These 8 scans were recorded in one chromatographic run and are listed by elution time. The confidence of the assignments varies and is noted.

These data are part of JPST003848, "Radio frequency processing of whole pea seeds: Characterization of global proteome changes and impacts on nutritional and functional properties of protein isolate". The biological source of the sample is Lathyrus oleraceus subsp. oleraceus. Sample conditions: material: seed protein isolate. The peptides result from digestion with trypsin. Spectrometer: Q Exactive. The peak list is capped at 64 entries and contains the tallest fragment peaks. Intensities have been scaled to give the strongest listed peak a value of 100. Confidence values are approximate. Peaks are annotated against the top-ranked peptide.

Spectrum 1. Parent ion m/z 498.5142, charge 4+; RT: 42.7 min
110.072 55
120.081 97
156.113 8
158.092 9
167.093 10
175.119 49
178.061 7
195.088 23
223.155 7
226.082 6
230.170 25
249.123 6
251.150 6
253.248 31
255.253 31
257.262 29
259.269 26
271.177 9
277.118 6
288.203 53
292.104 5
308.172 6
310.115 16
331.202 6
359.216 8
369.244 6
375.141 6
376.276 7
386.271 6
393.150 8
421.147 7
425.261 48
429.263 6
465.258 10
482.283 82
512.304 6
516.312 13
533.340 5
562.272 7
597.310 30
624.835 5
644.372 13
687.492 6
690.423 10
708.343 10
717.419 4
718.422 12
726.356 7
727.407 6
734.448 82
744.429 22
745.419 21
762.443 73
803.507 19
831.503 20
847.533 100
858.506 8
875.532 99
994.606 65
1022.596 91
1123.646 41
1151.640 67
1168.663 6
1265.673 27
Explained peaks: 175.12 y1, 288.20 y2, 425.26 y3, 482.28 y4, 597.31 y5, 726.36 y6, 386.27 b1, 533.34 b2, 331.20 b3(2+), 762.44 b4, 875.53 b5, 1022.60 b6, 1151.64 b7, 1265.67 b8, 158.09 y1-NH3, 271.18 y2-NH3, 465.26 y4-NH3, 708.34 y6-H2O, 516.31 b2-NH3, 644.37 b3-NH3, 744.43 b4-H2O, 745.42 b4-NH3, 858.51 b5-NH3, 429.26 b5-H2O(2+), 624.84 b8-NH3(2+), 734.45 a4, 847.53 a5, 994.61 a6, 1123.65 a7, 167.09 int GH-CO, 195.09 int GH, 223.16 int HI-CO, 249.12 int FE-CO, 251.15 int HI, 277.12 int FE, 308.17 int GHI, 310.12 int N(deam)GH, 110.07 imm. H, 120.08 imm. F, 230.17 intact tag
Peptide call: (tmt)-RFQTLFENEN(deam)GHIR (0.99)
Order not shown by the fragments: none

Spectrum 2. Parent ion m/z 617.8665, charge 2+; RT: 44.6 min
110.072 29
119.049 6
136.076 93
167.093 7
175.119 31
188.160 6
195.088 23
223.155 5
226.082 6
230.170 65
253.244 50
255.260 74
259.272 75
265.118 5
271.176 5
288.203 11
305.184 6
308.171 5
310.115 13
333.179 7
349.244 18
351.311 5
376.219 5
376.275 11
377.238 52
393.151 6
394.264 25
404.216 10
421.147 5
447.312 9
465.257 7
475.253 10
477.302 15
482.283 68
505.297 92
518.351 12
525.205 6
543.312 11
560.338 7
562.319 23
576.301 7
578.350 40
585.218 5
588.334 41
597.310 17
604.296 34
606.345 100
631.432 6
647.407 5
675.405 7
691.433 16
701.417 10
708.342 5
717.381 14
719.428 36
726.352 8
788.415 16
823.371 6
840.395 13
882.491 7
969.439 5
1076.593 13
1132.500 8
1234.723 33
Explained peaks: 376.28 y1, 447.31 y2, 518.35 y3, 631.43 y4, 333.18 b1, 404.22 b2, 475.25 b3, 604.30 b4, 717.38 b5, 788.42 b6, 305.18 a1, 376.22 a2, 576.30 a4, 1234.72 precursor, 230.17 intact tag
Peptide call: [+229.1629]-CAAEIAAK[+229.1629] (0.90)

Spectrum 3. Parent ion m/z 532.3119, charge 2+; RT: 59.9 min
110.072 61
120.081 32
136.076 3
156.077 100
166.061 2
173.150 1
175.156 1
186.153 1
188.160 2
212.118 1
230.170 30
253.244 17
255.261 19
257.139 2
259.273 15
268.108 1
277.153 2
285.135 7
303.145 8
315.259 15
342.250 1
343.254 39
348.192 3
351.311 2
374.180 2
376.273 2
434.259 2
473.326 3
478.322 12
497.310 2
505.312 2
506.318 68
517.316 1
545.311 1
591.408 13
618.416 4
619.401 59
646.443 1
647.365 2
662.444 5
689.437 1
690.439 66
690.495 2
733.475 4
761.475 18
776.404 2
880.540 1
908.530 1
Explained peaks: 156.08 y1, 303.15 y2, 374.18 y3, 343.25 b1, 506.32 b2, 619.40 b3, 690.44 b4, 761.48 b5, 285.14 y2-H2O, 315.26 a1, 478.32 a2, 591.41 a3, 662.44 a4, 277.15 int YI, 348.19 int YIA, 110.07 imm. H, 120.08 imm. F, 136.08 imm. Y, 230.17 intact tag
Peptide call: (tmt)-LYIAAFH (0.98)
Order not shown by the fragments: none

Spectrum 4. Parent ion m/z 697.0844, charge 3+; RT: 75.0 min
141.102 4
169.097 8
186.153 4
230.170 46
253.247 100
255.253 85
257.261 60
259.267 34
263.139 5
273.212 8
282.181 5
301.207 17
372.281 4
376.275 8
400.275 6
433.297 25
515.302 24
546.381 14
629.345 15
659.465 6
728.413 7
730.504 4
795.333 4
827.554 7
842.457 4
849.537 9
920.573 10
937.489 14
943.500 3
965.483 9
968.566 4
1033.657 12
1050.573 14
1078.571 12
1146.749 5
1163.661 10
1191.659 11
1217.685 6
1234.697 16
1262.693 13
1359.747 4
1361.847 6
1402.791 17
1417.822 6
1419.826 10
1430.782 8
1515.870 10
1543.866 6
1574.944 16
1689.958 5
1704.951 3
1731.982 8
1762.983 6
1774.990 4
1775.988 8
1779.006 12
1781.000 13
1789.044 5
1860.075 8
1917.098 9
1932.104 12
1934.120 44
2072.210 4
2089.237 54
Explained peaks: no assignments
Peptide call: unidentified

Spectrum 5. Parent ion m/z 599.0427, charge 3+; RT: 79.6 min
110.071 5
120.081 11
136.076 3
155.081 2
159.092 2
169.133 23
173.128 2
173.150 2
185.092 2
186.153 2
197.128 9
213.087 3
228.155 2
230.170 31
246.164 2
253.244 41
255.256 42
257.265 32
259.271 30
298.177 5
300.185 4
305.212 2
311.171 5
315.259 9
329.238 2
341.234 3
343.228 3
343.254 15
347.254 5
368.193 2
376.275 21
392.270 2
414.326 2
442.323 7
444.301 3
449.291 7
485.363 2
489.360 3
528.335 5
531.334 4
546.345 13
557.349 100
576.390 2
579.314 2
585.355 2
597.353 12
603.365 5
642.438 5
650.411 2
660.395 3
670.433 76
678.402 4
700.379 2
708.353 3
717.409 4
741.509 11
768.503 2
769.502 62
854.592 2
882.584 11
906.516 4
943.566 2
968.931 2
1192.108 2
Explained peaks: 376.28 y1, 546.35 y3, 603.37 y4, 717.41 y5, 343.25 b1, 442.32 b2, 557.35 b3, 670.43 b4, 769.50 b5, 882.58 b6, 528.34 y3-H2O, 585.36 y4-H2O, 700.38 y5-NH3, 315.26 a1, 414.33 a2, 642.44 a4, 741.51 a5, 854.59 a6, 169.13 int PV-CO, 197.13 int PV, 311.17 int PVN, 368.19 int PVNG, 230.17 intact tag
Peptide call: (tmt)-LVDLVIPVNGP(ox)GK(tmt) (0.45)

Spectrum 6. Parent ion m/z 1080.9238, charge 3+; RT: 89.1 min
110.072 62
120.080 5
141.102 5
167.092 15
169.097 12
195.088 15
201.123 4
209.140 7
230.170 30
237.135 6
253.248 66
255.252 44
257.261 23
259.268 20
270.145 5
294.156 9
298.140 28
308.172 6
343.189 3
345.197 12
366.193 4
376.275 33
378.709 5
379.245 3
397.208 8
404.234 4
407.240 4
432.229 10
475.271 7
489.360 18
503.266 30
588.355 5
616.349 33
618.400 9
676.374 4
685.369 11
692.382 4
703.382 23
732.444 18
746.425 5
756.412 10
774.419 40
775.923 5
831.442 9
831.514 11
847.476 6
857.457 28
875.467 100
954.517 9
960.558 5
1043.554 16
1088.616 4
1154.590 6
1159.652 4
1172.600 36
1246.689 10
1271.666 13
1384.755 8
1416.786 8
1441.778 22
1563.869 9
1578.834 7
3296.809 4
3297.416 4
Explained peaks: 376.28 y1, 489.36 y2, 618.40 y3, 732.44 y4, 831.51 y5, 960.56 y6, 1088.62 y7, 1159.65 y8, 1246.69 y9, 1416.79 y11, 1563.87 y12, 345.20 b1, 432.23 b2, 503.27 b3, 616.35 b4, 703.38 b5, 774.42 b6, 875.47 b7, 1043.55 b9, 1172.60 b10, 1271.67 b11, 1384.76 b12, 1441.78 b13, 1578.83 b14, 685.37 b5-H2O, 756.41 b6-H2O, 857.46 b7-H2O, 954.52 b8-H2O, 1154.59 b10-H2O, 404.23 a2, 475.27 a3, 588.36 a4, 746.43 a6, 847.48 a7, 141.10 int PA-CO, 167.09 int GH-CO, 169.10 int PA, 195.09 int GH, 201.12 int IS, 209.14 int HV-CO, 237.14 int HV, 270.15 int ATP, 294.16 int GHV, 298.14 int PAE, 308.17 int LGH, 397.21 int PAEV, 407.24 int VLGH, 110.07 imm. H, 120.08 imm. F, 230.17 intact tag
Peptide call: (tmt)-DSAISATPAEVLGHVFGLSAQEVNELK(tmt) (0.75)

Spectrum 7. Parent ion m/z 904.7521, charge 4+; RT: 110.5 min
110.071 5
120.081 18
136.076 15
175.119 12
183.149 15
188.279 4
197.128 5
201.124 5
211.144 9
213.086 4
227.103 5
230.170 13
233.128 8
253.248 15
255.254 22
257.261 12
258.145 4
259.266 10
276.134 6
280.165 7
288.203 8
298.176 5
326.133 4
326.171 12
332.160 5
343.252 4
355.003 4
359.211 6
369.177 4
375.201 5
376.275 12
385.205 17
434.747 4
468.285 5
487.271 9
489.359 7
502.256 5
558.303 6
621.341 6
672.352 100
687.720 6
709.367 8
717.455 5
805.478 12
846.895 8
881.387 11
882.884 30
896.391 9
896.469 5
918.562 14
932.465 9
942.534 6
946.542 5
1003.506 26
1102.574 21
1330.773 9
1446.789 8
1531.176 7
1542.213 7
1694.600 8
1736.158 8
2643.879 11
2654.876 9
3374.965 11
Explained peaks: 175.12 y1, 288.20 y2, 805.48 y7, 918.56 y8, 359.21 b1, 487.27 b2, 558.30 b3, 672.35 b4, 932.47 b6, 1003.51 b7, 1102.57 b8, 258.15 int SLG, 280.17 int PIS-H2O, 298.18 int PIS, 326.17 int PLD, 332.16 int PYA, 375.20 int FQV, 468.29 int PISLG, 120.08 imm. F, 136.08 imm. Y, 230.17 intact tag
Peptide call: (tmt)-EQANPYAVPISLGIFQVLDSPLDITTTTIIR with an M+1 precursor (0.80); (tmt)-EQANPYAVPISLGIFQ(deam)VLDSPLDITTTTIIR (0.05)

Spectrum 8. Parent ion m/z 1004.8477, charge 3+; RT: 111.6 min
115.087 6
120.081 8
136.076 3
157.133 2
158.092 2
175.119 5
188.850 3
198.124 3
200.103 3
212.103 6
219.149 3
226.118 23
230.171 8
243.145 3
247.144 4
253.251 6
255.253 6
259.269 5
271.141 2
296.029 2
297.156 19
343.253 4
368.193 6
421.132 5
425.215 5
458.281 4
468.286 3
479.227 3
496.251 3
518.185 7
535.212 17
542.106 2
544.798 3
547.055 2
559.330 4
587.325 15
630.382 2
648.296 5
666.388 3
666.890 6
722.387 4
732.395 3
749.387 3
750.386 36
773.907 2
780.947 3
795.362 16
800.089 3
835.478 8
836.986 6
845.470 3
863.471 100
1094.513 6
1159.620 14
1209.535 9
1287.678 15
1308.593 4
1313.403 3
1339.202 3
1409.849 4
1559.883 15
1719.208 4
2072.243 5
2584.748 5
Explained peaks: 175.12 y1, 535.21 y4, 648.30 y5, 795.36 y6, 1094.51 y9, 1209.54 y10, 1308.59 y11, 343.25 b1, 458.28 b2, 587.33 b3, 750.39 b4, 863.47 b5, 1159.62 b8, 1287.68 b10, 158.09 y1-NH3, 421.13 y3-NH3, 518.19 y4-NH3, 845.47 b5-H2O, 559.33 a3, 722.39 a4, 835.48 a5, 198.12 int PQ-CO, 200.10 int QA, 212.10 int PN, 219.15 int VF-CO, 226.12 int PQ, 247.14 int VF, 271.14 int QAA, 297.16 int PQA, 368.19 int PQAA, 425.22 int PQAAG, 496.25 int PQAAGA, 120.08 imm. F, 136.08 imm. Y, 230.17 intact tag
Peptide call: [+229.1629]-LDEYIPQAAGAVFVVDALDFLPNC[+45.9877]R with an M+1 precursor (0.90)